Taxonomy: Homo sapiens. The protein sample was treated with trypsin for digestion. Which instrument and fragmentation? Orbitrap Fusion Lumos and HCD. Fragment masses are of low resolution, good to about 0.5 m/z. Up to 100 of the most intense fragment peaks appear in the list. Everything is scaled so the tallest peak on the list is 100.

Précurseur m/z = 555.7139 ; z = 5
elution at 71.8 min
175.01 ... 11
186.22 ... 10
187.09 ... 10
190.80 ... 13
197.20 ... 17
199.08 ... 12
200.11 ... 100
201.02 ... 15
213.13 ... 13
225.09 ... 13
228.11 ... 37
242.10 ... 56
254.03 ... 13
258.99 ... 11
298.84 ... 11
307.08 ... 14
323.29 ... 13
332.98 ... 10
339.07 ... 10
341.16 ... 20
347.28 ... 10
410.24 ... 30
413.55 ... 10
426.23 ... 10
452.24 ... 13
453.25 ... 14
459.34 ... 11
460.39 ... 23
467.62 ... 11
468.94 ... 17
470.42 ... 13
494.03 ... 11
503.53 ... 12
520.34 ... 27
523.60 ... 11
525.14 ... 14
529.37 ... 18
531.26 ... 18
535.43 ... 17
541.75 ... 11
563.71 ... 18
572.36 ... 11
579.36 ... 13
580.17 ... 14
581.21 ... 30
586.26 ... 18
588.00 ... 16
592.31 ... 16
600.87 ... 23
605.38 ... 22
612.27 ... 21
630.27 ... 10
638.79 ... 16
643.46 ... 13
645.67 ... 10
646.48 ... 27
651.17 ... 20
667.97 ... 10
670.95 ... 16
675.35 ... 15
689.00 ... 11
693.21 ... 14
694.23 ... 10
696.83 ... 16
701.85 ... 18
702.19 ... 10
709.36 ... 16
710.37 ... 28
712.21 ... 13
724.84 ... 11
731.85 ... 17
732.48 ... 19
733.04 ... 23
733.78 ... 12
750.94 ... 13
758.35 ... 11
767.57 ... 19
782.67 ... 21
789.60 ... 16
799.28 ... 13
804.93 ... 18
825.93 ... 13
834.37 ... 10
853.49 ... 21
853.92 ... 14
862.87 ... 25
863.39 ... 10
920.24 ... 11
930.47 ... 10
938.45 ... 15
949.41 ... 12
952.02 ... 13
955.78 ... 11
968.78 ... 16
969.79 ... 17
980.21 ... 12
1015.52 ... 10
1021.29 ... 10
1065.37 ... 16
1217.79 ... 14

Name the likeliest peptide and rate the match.
1) NLLQELKVIQENEHALQKDALSIK: almost certain

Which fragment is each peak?
y3: 347.28
y4: 460.39
y5: 531.26
y6: 646.48
y9: 1015.52
y17²⁺: 968.78
y21²⁺: 1217.79
b2: 228.11
b3: 341.16
b8: 938.45
b12²⁺: 712.21
b18²⁺: 1065.37
y2-H2O: 242.10
a2: 200.11

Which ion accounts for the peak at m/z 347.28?
Ion: y3. m/z: 347.28. Corresponds to the last 3 residues (SIK), charge 1+.

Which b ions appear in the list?
b2, b3, b8, b12 and b18.

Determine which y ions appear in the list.
y3, y4, y5, y6, y9, y17 and y21.